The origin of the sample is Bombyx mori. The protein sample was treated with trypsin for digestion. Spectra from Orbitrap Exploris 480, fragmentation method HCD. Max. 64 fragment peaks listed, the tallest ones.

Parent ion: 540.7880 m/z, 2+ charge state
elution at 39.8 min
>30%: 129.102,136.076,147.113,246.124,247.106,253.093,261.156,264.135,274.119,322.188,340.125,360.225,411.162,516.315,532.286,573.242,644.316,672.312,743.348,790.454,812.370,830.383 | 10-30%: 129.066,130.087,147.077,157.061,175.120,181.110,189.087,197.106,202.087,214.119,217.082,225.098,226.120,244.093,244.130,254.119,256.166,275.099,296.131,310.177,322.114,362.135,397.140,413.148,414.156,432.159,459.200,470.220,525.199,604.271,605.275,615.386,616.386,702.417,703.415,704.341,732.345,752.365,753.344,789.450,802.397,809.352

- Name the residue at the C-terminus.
  Lysine, i.e. K.

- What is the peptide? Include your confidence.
    QYSSVGVVNK - confident

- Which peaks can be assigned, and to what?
  147.113  y1 +K
261.156  y2 +N
360.225  y3 +V
516.315  y5 +GV
615.386  y6 +V
702.417  y7 +S
789.450  y8 +S
129.102  y1-H2O
130.087  y1-NH3
244.130  y2-NH3
274.119  b2-H2O
362.135  b3-NH3
604.271  b6-H2O
264.135  a2
256.166  internal VGV
136.076  imm Y

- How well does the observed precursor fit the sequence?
  Against the calculated m/z of 540.7878, the error is +0.3 ppm.

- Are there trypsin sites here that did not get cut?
  No.

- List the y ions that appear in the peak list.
  y1, y2, y3, y5, y6, y7 and y8.

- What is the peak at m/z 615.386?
  Ion y6 is the peak at m/z 615.386: the last 6 residues (VGVVNK), charge 1+.